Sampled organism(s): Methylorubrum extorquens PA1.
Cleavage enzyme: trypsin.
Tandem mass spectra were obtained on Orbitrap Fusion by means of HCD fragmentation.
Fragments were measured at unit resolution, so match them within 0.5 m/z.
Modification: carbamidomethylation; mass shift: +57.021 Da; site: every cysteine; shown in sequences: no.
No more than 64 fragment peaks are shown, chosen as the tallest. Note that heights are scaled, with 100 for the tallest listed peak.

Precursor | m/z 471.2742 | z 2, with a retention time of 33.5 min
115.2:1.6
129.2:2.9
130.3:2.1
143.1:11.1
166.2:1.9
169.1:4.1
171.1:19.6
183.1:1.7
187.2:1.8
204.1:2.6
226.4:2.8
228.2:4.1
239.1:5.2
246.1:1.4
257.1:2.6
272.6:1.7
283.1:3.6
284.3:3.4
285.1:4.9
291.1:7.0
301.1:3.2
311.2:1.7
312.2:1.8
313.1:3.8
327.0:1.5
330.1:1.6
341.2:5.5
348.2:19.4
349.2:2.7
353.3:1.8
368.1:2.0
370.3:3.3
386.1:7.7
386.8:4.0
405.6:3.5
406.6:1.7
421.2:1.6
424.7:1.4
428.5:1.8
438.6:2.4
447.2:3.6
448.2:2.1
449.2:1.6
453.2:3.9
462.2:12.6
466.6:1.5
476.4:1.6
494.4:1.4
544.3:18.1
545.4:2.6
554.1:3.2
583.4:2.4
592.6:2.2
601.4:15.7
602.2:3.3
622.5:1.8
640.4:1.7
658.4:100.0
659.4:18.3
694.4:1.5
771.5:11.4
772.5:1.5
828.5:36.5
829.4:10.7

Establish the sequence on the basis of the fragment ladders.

Charge 2+ and m/z 471.2742 put the neutral mass of the precursor at 940.534 Da.

The y ladder begins at 19.018 (water plus a proton) and is read from the C-terminus:
y2 204.1: +185.1 = a gap (could be A + N, or G + K/Q, in either order)
y3 291.1: +87.0 = S
y4 348.2: +57.1 = G
y5 447.2: +99.0 = V
y6 544.3: +97.1 = P
y7 601.4: +57.1 = G
y8 658.4: +57.0 = G
y9 771.5: +113.1 = L/I
y10 828.5: +57.0 = G
Gap between the last y ion and the whole peptide (MH+): 113.0 = L/I

Start at 1.007 (a proton) and follow the b series from the N-terminus:
b2 171.1: +170.1 = a gap (could be A + V, or G + L/I, in either order)
b4 341.2: +170.1 = a gap (could be A + V, or G + L/I, in either order)

Partial sequence: LGLGGPVGS(185.1 Da). Any L could be I.

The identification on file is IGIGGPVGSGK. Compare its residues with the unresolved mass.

The gap of 185.1 is GK, calculated 185.116.
Its calculated mass is 940.534 Da, and the precursor gives 940.534.

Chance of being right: 0.99
Peaks accounted for: 204.1 = y2 +GK | 291.1 = y3 +S | 348.2 = y4 +G | 447.2 = y5 +V | 544.3 = y6 +P | 601.4 = y7 +G | 301.1 = y7²⁺ | 658.4 = y8 +G | 771.5 = y9 +I | 828.5 = y10 +G | 171.1 = b2 +IG | 341.2 = b4 +IG | 129.2 = y1-H2O | 583.4 = y7-H2O | 143.1 = a2 | 313.1 = a4 | 370.3 = a5 | 462.2 = prec-H2O²⁺ | 545.4 = y6 iso1 | 602.2 = y7 iso1 | 659.4 = y8 iso1 | 772.5 = y9 iso1 | 829.4 = y10 iso1